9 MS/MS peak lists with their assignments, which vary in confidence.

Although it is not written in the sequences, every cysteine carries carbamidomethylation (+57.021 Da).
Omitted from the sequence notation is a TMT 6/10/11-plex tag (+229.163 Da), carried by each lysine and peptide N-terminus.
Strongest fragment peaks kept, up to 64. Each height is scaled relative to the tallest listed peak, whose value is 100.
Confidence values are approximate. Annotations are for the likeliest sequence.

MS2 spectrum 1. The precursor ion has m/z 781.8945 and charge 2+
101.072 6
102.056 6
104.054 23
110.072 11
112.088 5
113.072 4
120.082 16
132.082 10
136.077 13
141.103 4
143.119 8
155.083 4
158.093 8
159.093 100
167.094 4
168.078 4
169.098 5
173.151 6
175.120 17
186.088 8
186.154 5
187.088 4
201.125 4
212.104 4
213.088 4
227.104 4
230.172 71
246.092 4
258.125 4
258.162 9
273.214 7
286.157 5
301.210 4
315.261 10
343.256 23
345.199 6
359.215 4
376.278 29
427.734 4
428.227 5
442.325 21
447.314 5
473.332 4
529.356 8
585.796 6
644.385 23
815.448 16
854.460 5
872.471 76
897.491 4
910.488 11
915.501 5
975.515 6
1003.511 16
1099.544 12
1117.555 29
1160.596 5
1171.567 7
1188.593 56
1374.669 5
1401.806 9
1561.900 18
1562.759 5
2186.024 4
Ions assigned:
m/z 159.093: Imm-W
m/z 872.471: b7
m/z 230.172: whole tag
m/z 1188.593: b10
m/z 1117.555: b9
m/z 343.256: b1
m/z 104.054: Imm-M
m/z 644.385: b4
m/z 442.325: b2
m/z 815.448: b6
m/z 1003.511: b8
m/z 1099.544: b9-H2O
m/z 315.261: a1
m/z 258.162: internal WV-CO
m/z 186.088: internal NA
m/z 158.093: internal NA-CO
m/z 529.356: b3
m/z 1171.567: b10-NH3
m/z 975.515: a8
m/z 286.157: internal WV
m/z 854.460: b7-H2O
m/z 1374.669: b11
m/z 1160.596: a10
m/z 246.092: internal MN
m/z 258.125: internal AW
Assignment: IVSDGNGMNAWVA - 99%
Mass error: -1.1 ppm
From protein: Lysozyme C (LYZ, P00698)
Precursor neutral mass: 1561.774 Da
Termini: one end was not made by the enzyme
Order not fixed by the main ion series: G5-N6, V12-A13

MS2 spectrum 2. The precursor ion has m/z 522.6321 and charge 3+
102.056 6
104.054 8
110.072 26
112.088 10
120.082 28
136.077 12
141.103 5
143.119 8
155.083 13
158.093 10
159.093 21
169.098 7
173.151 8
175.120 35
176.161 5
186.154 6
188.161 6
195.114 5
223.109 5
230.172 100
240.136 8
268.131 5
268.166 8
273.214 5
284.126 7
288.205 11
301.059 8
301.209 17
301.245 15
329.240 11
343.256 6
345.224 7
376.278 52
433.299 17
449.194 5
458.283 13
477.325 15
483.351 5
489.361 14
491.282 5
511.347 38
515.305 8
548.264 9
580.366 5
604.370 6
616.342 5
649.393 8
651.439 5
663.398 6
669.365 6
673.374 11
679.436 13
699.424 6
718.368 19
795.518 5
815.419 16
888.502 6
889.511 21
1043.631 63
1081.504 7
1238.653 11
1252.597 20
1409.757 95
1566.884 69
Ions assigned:
m/z 230.172: whole tag
m/z 511.347: b3
m/z 175.120: y1
m/z 718.368: y6
m/z 301.209: b1
m/z 815.419: y7
m/z 679.436: b5
m/z 158.093: y1-NH3
m/z 112.088: Imm-R-NH3
m/z 548.264: y4
m/z 449.194: y3
m/z 483.351: a3
m/z 651.439: a5
m/z 273.214: a1
Assignment: APLPAAPGLVNCR selected as M+1 - 99%
From protein: Nicotinate-nucleotide--dimethylbenzimidazole phosphoribosyltransferase (cobT, Q0K7H7)
Precursor neutral mass: 1564.874 Da (M+1 peak)
Order not fixed by the main ion series: P2-L3, P4-A5, G8-L9, N11-C12

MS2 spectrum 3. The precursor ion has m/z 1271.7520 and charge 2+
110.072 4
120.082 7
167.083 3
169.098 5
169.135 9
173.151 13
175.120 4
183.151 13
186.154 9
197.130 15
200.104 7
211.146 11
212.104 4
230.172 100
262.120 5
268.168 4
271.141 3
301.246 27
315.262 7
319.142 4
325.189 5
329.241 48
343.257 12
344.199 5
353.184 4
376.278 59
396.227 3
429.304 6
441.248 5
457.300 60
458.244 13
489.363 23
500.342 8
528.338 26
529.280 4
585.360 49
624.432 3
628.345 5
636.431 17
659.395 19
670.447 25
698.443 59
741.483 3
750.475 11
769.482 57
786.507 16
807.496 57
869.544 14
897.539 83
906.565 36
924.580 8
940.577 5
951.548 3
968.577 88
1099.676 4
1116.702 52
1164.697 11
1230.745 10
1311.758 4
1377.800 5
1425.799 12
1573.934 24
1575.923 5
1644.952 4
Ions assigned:
m/z 230.172: whole tag
m/z 968.577: b8
m/z 897.539: b7
m/z 457.300: b2
m/z 376.278: y1
m/z 698.443: b5
m/z 769.482: b6
m/z 807.496: y5
m/z 1116.702: y8
m/z 585.360: b4
m/z 329.241: b1
m/z 906.565: y6
m/z 301.246: a1
m/z 528.338: b3
m/z 670.447: a5
m/z 1573.934: y12
m/z 489.363: y2
m/z 636.431: y3
m/z 197.130: internal PV
m/z 869.544: a7
m/z 458.244: internal PVFN
m/z 183.151: internal PI-CO
m/z 1425.799: b12
m/z 750.475: y4
m/z 1164.697: b10
m/z 211.146: internal PI
m/z 1230.745: y9
m/z 169.135: internal PV-CO
m/z 500.342: a3
m/z 120.082: Imm-F
m/z 200.104: internal QA
m/z 429.304: a2
m/z 628.345: internal PIVGNF
m/z 940.577: a8
m/z 325.189: internal NPI
m/z 262.120: internal FN
m/z 344.199: internal PVF
m/z 169.098: internal AP
m/z 319.142: internal GNF
m/z 1311.758: b11
m/z 268.168: internal APV
m/z 212.104: internal NP
m/z 1099.676: y8-NH3
m/z 271.141: internal AQA
m/z 741.483: a6
m/z 951.548: b8-NH3
m/z 396.227: internal QAPV
Assignment: VQAGLAQAPVFNPIVGNFLK selected as M+1 - 99%
From protein: N-acetyl-gamma-glutamyl-phosphate reductase (argC1, Q0KF49)
Precursor neutral mass: 2541.489 Da (M+1 peak)
Order not fixed by the main ion series: P9-V10, P13-I14

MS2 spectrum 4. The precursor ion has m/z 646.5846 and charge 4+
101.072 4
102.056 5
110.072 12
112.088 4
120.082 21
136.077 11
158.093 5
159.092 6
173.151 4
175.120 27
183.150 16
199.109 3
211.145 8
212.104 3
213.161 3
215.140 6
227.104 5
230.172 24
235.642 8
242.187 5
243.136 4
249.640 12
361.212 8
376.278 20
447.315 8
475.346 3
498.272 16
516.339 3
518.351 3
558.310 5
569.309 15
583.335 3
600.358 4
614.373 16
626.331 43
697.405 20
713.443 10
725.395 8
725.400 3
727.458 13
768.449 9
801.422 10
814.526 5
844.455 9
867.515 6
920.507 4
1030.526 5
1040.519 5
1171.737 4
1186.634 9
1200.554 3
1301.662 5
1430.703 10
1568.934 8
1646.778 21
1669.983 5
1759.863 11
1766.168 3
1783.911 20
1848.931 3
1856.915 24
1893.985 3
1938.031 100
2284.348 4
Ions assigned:
m/z 626.331: b4
m/z 175.120: y1
m/z 1856.915: y15
m/z 230.172: whole tag
m/z 1646.778: y13
m/z 697.405: a5
m/z 498.272: b2
m/z 569.309: b3
m/z 249.640: b2++
m/z 110.072: Imm-H
m/z 1759.863: y14
m/z 1430.703: y11
m/z 1186.634: y9
m/z 844.455: y7
m/z 361.212: b1
m/z 725.395: b5
m/z 159.092: Imm-W
m/z 1030.526: y8
m/z 102.056: Imm-E
m/z 1301.662: y10
m/z 158.093: y1-NH3
m/z 112.088: Imm-R-NH3
Assignment: MHAGVPLTDEDRWPWLAAMR selected as M+2 - 99%
From protein: Gluconokinase (gntK, Q0KCF1)
Precursor neutral mass: 2582.309 Da (M+2 peak)
Order not fixed by the main ion series: T8-D9, P14-M19

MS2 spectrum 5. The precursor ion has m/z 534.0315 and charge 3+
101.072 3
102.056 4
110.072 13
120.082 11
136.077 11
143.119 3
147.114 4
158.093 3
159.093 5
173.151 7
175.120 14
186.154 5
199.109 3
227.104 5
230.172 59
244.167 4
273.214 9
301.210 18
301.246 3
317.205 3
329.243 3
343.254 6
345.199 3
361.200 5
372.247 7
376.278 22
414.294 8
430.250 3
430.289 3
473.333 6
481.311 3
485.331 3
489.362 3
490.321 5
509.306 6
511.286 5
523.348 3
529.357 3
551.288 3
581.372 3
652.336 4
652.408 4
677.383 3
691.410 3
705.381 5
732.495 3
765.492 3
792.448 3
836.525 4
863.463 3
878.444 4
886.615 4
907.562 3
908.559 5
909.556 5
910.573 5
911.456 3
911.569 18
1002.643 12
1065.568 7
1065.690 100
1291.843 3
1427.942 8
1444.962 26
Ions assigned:
m/z 230.172: whole tag
m/z 376.278: y1
m/z 886.615: b4
m/z 489.362: y2
m/z 430.289: b2
m/z 317.205: b1
m/z 529.357: b3
Assignment: SIVKPGALK - 80%
Precursor neutral mass: 1599.073 Da

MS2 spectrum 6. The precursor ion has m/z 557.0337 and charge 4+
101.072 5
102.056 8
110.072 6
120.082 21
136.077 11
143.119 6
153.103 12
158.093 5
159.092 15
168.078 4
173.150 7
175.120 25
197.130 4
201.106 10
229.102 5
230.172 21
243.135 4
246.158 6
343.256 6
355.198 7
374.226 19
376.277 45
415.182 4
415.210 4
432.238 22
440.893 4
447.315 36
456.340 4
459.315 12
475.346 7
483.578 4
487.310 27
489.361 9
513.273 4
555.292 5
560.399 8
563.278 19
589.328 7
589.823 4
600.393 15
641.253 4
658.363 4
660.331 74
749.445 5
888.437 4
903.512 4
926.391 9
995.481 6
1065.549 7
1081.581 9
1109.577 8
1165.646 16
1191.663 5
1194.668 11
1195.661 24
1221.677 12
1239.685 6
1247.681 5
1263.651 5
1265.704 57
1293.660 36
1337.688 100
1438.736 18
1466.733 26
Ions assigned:
m/z 1337.688: b10
m/z 660.331: y5
m/z 487.310: b3
m/z 1466.733: b11
m/z 175.120: y1
m/z 432.238: y3
m/z 230.172: whole tag
m/z 563.278: y4
m/z 374.226: b2
m/z 1438.736: a11
m/z 159.092: Imm-W
m/z 600.393: b4
m/z 459.315: a3
m/z 201.106: internal PM-CO
m/z 1081.581: a8
m/z 1109.577: b8
m/z 102.056: Imm-E
m/z 246.158: y2
m/z 158.093: y1-NH3
m/z 101.072: Imm-Q
m/z 229.102: internal PM
m/z 888.437: y7
m/z 415.182: internal PMW
m/z 415.210: y3-NH3
m/z 197.130: internal VP
Assignment: SGLLTLEQLDEVPMWAR + a calcium ion in place of two protons (+37.947 Da) (site open) - 90%
From protein: Deoxyguanosinetriphosphate triphosphohydrolase-like protein (dgt, Q0K670)
Precursor neutral mass: 2224.106 Da

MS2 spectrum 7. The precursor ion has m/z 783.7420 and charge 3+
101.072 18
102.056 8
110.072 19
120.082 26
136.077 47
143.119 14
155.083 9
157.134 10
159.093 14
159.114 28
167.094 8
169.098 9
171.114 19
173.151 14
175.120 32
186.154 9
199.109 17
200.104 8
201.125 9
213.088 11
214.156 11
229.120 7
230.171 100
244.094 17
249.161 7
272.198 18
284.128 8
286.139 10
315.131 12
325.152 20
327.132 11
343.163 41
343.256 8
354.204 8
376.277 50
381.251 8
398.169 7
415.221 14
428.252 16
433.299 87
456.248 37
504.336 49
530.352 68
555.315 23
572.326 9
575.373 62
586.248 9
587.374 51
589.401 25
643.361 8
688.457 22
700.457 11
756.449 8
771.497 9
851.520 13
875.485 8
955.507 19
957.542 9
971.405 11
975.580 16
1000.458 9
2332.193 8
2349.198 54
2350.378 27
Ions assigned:
m/z 230.171: whole tag
m/z 175.120: y1
m/z 589.401: y3
m/z 975.580: y7
m/z 572.326: b3
m/z 643.361: b4
m/z 343.256: b1
m/z 102.056: Imm-E
m/z 756.449: b5
Assignment: LNDAIECDVDAISDGKR - 40%; alternatively LNDAIECDVDALSDGKR - 40%
Leucine and isoleucine cannot be told apart here.
Precursor neutral mass: 2348.204 Da

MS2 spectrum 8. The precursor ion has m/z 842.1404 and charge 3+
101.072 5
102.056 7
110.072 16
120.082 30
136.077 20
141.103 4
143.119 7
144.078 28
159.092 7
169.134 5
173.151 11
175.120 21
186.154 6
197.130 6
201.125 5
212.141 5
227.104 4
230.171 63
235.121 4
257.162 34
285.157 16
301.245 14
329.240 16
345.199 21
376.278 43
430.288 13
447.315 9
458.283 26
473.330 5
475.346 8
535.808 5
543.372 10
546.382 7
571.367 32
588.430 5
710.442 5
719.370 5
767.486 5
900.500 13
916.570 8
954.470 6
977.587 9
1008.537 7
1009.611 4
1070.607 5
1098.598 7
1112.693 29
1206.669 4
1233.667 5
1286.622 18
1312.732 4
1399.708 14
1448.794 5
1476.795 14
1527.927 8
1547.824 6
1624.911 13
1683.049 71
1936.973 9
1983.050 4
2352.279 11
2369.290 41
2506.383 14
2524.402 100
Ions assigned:
m/z 2524.402: precursor
m/z 230.171: whole tag
m/z 376.278: y1
m/z 136.077: Imm-Y
m/z 329.240: b1
m/z 285.157: internal LNG
m/z 1476.795: b12
m/z 301.245: a1
m/z 900.500: b7
m/z 1624.911: y12
m/z 430.288: b2
m/z 543.372: b3
m/z 977.587: y6
m/z 1936.973: b16
m/z 475.346: y2
m/z 1098.598: y18++
m/z 102.056: Imm-E
m/z 1547.824: b13
m/z 1448.794: a12
m/z 588.430: y3
m/z 1312.732: y9
Assignment: VTLNGADVNVLEAPYELVK, carrying a sodium ion in place of a proton (+21.982 Da) at an undetermined site - 90%
From protein: UDP-N-acetylglucosamine 1-carboxyvinyltransferase (murA, Q0K685)
Precursor neutral mass: 2523.399 Da

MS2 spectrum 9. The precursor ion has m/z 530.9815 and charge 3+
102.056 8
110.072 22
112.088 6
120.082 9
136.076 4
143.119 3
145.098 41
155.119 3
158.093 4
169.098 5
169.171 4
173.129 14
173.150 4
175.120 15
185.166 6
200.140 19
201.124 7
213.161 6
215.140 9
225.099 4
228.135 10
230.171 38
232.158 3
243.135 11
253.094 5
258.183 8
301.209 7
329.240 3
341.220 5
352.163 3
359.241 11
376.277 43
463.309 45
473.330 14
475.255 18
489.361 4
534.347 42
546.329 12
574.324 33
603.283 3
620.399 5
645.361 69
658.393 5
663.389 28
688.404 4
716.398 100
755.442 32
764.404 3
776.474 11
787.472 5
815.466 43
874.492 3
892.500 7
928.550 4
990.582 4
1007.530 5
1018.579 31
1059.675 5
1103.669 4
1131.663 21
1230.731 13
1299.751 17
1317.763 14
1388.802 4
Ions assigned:
m/z 230.171: whole tag
m/z 1018.579: b5
m/z 1131.663: b6
m/z 475.255: b2
m/z 1299.751: b8-H2O
m/z 1317.763: b8
m/z 1230.731: b7
m/z 102.056: Imm-E
m/z 1103.669: a6
m/z 1388.802: b9
m/z 990.582: a5
Assignment: MNKGELVSAIA - 70%
Precursor neutral mass: 1589.923 Da

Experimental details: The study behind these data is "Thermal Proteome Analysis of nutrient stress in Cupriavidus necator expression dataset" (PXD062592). Material from Cupriavidus necator H16 was analysed. Cleaved with trypsin. Recorded on Q Exactive. Multiply charged fragments may be listed at their singly charged m/z, since the data were charge-deconvoluted.